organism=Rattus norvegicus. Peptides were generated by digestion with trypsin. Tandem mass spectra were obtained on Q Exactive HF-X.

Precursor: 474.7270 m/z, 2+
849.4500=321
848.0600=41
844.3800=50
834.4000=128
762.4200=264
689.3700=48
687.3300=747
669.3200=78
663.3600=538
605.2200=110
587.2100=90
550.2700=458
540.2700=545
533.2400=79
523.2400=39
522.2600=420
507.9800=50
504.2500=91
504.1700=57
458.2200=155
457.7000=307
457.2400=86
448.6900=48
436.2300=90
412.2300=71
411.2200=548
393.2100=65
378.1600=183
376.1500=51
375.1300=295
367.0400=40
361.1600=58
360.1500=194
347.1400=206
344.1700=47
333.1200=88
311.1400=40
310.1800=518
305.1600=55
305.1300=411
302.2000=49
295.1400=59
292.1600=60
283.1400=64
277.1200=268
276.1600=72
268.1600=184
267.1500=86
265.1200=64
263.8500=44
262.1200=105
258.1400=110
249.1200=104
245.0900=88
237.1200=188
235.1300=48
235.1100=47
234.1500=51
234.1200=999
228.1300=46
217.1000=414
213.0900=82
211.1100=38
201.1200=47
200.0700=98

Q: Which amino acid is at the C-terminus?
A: Lysine (K)

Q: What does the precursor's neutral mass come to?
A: In daltons, 947.439, from (m/z − 1.00728) × 2.

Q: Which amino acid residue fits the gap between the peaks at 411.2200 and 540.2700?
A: For a gap of 129.0500, the match is glutamate (E), with residue mass 129.0426.

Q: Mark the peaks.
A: 234.1200 a2, 245.0900 b2-17, 262.1200 b2, 310.1800 y2, 344.1700 y5^2+, 393.2100 y3-18, 411.2200 y3, 522.2600 y4-18, 523.2400 y4-17, 540.2700 y4, 669.3200 y5-18, 687.3300 y5, 834.4000 y6

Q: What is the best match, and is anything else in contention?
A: {"NFFETYK": "98%"}

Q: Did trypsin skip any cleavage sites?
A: No missed sites.

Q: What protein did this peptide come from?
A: Beta-galactoside alpha-2,6-sialyltransferase 1 (St6gal1, P13721), residues 273 to 279.

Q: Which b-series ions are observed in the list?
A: b2.